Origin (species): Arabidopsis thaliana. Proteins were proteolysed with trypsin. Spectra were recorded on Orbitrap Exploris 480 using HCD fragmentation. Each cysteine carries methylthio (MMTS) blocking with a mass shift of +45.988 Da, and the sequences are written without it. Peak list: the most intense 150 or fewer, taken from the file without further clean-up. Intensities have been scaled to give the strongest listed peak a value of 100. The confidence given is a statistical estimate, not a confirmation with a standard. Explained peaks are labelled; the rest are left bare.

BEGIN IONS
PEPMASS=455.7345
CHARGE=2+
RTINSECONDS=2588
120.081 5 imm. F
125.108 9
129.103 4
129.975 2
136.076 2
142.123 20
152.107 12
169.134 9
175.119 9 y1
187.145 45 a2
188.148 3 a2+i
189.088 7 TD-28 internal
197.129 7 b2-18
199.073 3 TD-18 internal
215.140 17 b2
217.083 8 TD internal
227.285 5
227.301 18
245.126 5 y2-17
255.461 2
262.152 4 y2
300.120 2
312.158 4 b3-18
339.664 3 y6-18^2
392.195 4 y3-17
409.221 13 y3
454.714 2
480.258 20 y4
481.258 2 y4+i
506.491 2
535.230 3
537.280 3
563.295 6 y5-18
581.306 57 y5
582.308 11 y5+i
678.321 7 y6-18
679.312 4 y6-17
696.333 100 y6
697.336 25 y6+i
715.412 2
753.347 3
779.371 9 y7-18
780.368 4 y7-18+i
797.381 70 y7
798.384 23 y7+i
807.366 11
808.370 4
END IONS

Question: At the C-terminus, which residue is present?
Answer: Arginine, symbol R.

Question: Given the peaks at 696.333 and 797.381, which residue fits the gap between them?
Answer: They sit 101.048 apart, and that matches threonine (T) (residue mass 101.048).

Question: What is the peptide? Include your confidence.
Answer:
#1 LTDTAFSR, probability 0.99